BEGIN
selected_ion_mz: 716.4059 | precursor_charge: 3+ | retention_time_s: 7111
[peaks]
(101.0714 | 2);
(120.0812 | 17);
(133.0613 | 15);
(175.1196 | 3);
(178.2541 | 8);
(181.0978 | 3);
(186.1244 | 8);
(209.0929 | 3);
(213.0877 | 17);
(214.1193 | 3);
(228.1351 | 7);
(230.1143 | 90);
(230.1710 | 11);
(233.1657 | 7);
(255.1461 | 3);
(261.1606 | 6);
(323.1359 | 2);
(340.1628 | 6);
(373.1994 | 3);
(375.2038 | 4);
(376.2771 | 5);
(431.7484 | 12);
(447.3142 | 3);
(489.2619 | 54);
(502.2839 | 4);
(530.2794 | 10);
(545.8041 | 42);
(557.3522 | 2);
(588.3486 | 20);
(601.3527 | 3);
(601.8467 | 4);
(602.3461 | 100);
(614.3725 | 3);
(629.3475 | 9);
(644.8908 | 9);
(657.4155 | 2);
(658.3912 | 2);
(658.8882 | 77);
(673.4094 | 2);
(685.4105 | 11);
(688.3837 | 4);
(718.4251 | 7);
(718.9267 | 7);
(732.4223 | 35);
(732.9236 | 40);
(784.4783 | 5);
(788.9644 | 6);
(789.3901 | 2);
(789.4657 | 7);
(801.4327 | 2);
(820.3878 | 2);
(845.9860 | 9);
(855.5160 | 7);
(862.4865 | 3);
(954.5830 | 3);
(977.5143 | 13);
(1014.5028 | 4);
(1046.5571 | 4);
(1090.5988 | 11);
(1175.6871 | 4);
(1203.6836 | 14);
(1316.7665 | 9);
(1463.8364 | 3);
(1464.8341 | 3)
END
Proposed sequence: [TMT6plex]-C[Carbamidomethyl]K[TMT6plex]DDLLIFLNVQPN
P(correct): 99%
Mods: a TMT 6/10/11-plex tag on the N-terminus, carbamidomethylation on C1 and a TMT 6/10/11-plex tag on K2; Chemical formula: C91[13C]8H161N21[15N]2O27S; Theoretical neutral mass: 2146.1862 Da; Mass error: +4.5 ppm; Bond coverage: 10 of 13; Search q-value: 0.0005; Observed mass: 2146.196 Da; Order taken from the database: C1-D3, V11-Q12
Ion assignments: 602.3461: b6^2+ | 230.1143: y2 | 658.8882: b7^2+ | 489.2619: b4^2+ | 545.8041: b5^2+ | 732.9236: b8^2+ isotope | 732.4223: b8^2+ | 213.0877: y2-NH3 | 120.0812: F immonium | 133.0613: y1 | 1203.6836: b6 | 977.5143: b4 | 431.7484: b3^2+ | 230.1710: whole tag | 1090.5988: b5 | 845.9860: b10^2+ | 1316.7665: b7 | 186.1244: NV-CO internal | 789.4657: b9^2+ isotope | 233.1657: IF-CO internal | 228.1351: LN internal | 788.9644: b9^2+ | 261.1606: IF internal | 340.1628: y3-H2O | 1175.6871: a6 | 375.2038: FLN internal | 214.1193: NV internal | 1464.8341: b8 isotope | 1463.8364: b8 | 862.4865: b3 | 101.0714: Q immonium

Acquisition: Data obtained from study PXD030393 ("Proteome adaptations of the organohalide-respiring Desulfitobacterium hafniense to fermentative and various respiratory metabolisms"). Sample source (organism): Desulfitobacterium hafniense DCB-2. The sample: strain: DCB-2; material: cells; extract: OFF-Gel peptide fraction; fraction: 01. Protease: trypsin. Fragmentation by HCD; spectra measured on Orbitrap Fusion Lumos.